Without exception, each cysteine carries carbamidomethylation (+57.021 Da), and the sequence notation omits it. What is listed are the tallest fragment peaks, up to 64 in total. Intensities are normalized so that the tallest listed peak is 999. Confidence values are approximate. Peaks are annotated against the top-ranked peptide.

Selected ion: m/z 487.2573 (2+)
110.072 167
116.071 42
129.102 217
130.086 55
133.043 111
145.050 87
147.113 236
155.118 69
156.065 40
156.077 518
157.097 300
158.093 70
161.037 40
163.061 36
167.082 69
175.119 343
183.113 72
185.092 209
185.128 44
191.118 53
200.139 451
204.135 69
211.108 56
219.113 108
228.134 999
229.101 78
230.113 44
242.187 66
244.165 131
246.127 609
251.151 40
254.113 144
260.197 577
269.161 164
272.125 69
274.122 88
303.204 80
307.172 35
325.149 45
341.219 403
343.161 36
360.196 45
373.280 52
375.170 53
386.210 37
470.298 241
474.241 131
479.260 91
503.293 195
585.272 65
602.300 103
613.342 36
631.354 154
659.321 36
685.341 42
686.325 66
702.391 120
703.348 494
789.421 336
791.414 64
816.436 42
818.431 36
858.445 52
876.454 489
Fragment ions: a2 at 157.10, y1-NH3 at 158.09, b2-H2O at 167.08, y1 at 175.12, b2 at 185.09, internal SAA at 230.11, b3-H2O at 254.11, b3 at 272.13, y6-H2O 2+ at 307.17, b4-H2O at 325.15, b4 at 343.16, y8-H2O 2+ at 386.21, y5 at 503.29, y6-H2O at 613.34, y6 at 631.35, y7 at 702.39, y8 at 789.42, y9-H2O at 858.45, y9 at 876.45
Matches:
  PSSAQSAAVR: 99%
Mods: none
Molecular formula: C39H68N14O15
Mass error: +1.2 ppm
Matched intensity: 28%
Cleavages seen: 6 of 9
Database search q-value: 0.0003
From protein: Uncharacterized protein (CHLRE_09g387912v5, A0A2K3DDV8)
Location: 807-816
Species: Chlamydomonas reinhardtii
Precursor neutral mass: 972.500 Da
Order not fixed by the main ion series: S6-V9

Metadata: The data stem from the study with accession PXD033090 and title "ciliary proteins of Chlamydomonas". Organism(s): Chlamydomonas reinhardtii. Sample details: strain: 21gr (CC-1690, mt+); genotype: wild type; material: cilia. The proteins underwent trypsin digestion. The measurements used Q Exactive HF as the mass spectrometer and HCD for fragmentation.